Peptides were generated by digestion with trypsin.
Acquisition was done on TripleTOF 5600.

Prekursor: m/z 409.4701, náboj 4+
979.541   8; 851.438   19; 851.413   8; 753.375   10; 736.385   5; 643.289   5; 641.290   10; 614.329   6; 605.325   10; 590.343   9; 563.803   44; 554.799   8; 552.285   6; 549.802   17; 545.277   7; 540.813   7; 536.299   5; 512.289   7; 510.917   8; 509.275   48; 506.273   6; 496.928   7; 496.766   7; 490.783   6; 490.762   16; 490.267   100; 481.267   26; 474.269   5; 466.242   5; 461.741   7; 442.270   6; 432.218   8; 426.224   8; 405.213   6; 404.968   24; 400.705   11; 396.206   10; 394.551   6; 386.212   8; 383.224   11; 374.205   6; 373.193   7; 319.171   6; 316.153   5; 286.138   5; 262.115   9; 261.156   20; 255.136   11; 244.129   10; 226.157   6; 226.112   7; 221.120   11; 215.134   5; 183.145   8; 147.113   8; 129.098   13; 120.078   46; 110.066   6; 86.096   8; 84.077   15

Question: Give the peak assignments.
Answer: 86.10 imm. L/I | 147.11 y1 | 226.16 b2 | 244.13 y2-NH3 | 255.14 y4++ | 261.16 y2 | 316.15 int TVD | 374.21 b7-H2O++ | 383.22 b7++ | 404.97 precursor-H2O++++ | 405.21 precursor-NH3++++ | 481.27 b9-H2O++ | 490.27 b9++ | 496.93 b13+++ | 509.28 y4 | 554.80 b10-H2O++ | 563.80 b10++ | 605.33 b11-H2O++ | 614.33 b11++ | 753.38 y6-H2O | 979.54 b9

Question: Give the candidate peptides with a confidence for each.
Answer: KPISTHTVDFTFNK
P(correct): 0.98
Not ruled out: nothing close

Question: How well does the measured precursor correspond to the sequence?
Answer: Computed m/z 409.4689, giving +3.0 ppm error.

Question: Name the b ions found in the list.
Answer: b2, b7, b9, b10, b11 and b13.

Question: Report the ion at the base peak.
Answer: m/z 490.267 is assigned as b9++, that is, the first 9 residues (KPISTHTVD), charge 2+.

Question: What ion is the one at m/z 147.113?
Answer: The peak at m/z 147.113 is assigned to y1, which represents the last residue (K), charge 1+.